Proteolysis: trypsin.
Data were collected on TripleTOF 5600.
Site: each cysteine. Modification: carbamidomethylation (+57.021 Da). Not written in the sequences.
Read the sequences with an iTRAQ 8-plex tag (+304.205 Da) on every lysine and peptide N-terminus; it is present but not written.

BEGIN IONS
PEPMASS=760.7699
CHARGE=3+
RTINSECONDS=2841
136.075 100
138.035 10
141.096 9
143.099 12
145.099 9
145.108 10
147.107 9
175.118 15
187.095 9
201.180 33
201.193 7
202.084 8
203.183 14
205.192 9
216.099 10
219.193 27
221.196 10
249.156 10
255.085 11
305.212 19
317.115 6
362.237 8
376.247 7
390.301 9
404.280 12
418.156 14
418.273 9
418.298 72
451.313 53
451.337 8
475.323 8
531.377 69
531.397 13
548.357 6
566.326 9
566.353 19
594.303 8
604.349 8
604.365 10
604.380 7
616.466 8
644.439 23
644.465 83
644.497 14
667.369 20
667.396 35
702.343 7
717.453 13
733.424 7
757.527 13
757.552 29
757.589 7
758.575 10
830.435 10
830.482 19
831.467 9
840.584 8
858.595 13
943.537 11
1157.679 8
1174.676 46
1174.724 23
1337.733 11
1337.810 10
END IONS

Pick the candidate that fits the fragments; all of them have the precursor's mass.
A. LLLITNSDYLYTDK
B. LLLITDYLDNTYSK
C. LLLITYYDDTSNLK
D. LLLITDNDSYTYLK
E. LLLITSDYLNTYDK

Candidate A. Ion types: b and y; matched: 10 for A, 6 for B, 6 for C, 6 for D and 7 for E.

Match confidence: 0.99
Labelled peaks: 451.313 = y1, 566.353 = y2, 667.396 = y3, 943.537 = y5, 418.298 = b1, 531.377 = b2, 644.465 = b3, 757.552 = b4, 858.595 = b5, 1174.676 = b8, 840.584 = b5-H2O, 1157.679 = b8-NH3, 390.301 = a1, 616.466 = a3, 202.084 = NS internal, 216.099 = TN internal, 418.156 = TNSD internal, 136.075 = immonium Y, 305.212 = cleaved tag